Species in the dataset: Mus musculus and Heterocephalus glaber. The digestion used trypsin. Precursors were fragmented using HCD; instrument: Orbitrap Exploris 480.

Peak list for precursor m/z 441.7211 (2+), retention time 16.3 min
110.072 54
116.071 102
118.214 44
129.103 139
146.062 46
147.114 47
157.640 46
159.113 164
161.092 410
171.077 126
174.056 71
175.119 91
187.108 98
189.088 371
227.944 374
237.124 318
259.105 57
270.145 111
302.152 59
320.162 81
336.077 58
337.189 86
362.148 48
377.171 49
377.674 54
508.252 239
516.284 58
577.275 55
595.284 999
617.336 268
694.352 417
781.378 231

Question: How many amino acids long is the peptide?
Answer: Peptide length = 8 residues.

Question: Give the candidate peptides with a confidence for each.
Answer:
1. TSVSGNW(+3.99)K | 90%

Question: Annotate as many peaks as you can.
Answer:
| m/z | ion |
|---|---|
| 129.103 | y1-H2O+ |
| 147.114 | y1+ |
| 159.113 | internal-SV-CO |
| 161.092 | a2+ |
| 171.077 | b2-H2O+ |
| 187.108 | internal-SV |
| 189.088 | b2+ |
| 259.105 | internal-SGN |
| 270.145 | b3-H2O+ |
| 320.162 | y2-NH3+ |
| 337.189 | y2+ |
| 362.148 | internal-GNW(+3.99) |
| 508.252 | y4+ |
| 577.275 | y5-H2O+ |
| 595.284 | y5+ |
| 694.352 | y6+ |
| 781.378 | y7+ |

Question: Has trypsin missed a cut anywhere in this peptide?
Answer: None present.